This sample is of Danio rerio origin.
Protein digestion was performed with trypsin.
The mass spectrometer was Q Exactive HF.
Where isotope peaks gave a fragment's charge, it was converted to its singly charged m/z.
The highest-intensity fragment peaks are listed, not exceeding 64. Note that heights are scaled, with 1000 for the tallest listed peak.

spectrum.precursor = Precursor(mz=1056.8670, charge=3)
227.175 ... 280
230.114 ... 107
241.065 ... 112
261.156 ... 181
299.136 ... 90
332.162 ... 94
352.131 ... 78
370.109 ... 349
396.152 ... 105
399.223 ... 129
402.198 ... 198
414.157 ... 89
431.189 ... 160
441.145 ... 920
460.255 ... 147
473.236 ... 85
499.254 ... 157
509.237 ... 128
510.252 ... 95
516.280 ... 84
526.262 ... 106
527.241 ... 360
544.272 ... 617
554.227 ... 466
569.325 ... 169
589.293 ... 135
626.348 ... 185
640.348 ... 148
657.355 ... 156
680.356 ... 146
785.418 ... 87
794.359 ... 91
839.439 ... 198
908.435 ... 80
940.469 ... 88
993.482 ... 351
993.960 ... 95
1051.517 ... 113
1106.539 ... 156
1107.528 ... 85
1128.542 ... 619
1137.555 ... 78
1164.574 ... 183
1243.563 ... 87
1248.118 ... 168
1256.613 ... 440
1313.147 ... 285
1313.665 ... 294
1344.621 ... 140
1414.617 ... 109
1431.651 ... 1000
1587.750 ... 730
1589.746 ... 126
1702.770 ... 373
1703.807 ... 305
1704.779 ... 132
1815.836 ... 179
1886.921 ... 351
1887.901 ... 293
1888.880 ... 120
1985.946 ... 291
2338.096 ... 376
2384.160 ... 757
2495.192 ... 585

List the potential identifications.
AASSNLIQGDIIVAIDGVSTDGMTHLEAQNK
Match confidence: high, 99%
Next best: none in contention

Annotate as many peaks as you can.
* 261.156 = y2
* 460.255 = y4
* 589.293 = y5
* 839.439 = y7
* 940.469 = y8
* 1128.542 = y10
* 1243.563 = y11
* 1344.621 = y12
* 1431.651 = y13
* 1587.750 = y15
* 1702.770 = y16
* 1815.836 = y17
* 908.435 = y17²⁺
* 1886.921 = y18
* 1985.946 = y19
* 993.482 = y19²⁺
* 2384.160 = y23
* 1256.613 = y24²⁺
* 1313.147 = y25²⁺
* 230.114 = b3
* 431.189 = b5
* 544.272 = b6
* 657.355 = b7
* 785.418 = b8
* 1414.617 = y13-NH3
* 2495.192 = y24-NH3
* 1248.118 = y24-NH3²⁺
* 299.136 = b4-H2O
* 414.157 = b5-NH3
* 526.262 = b6-H2O
* 527.241 = b6-NH3
* 516.280 = a6
* 227.175 = int LI
* 399.223 = int GDII
* 402.198 = int SSNL

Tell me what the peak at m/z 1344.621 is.
The peak at m/z 1344.621 is the ion y12, which here means the last 12 residues (TDGMTHLEAQNK), charge 1+.

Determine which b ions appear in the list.
b3, b5, b6, b7 and b8.

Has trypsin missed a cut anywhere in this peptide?
No, none.